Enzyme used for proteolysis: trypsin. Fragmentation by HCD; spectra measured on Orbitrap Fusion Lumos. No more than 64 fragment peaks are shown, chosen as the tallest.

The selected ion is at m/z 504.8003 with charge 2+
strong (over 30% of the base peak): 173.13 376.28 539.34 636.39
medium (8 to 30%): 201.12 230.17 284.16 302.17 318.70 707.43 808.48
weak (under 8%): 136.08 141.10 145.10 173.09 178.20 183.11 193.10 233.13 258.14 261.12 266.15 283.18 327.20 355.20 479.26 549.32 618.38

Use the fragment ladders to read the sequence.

With a charge of 2+, the precursor at m/z 504.8003 amounts to 1007.586 Da as a neutral molecule.

In the y series, reading runs from the C-terminus and begins at water plus a proton (19.018):
y1 376.28: +357.26 = K(+229.16)
y2 539.34: +163.06 = Y
y3 636.39: +97.05 = P
y4 707.43: +71.04 = A
y5 808.48: +101.05 = T
Mass difference, last y ion to MH+: 200.11 = a gap, perhaps L/I + S, or T + V

b series | from N-terminus | start H+ (1.007):
b2 201.12: +200.11 = a gap, perhaps L/I + S, or T + V
b3 302.17: +101.05 = T

Reading, N- to C-terminus: [200.11 Da]TAPYK(tmt) (unresolved stretches are given as masses).

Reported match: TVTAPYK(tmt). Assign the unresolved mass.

200.11 = TV (calculated 200.116)
Whole peptide: calculated 1007.585 Da, measured 1007.586.

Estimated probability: 0.99
Peak labels: 636.39 y3 | 173.13 a2 | 539.34 y2 | 376.28 y1 | 201.12 b2 | 284.16 b3-H2O | 808.48 y5 | 707.43 y4 | 302.17 b3 | 230.17 whole tag | 233.13 int PY-CO | 145.10 int TA-CO | 355.20 b4-H2O | 173.09 int TA | 183.11 b2-H2O | 618.38 y3-H2O | 261.12 int PY | 136.08 imm(Y)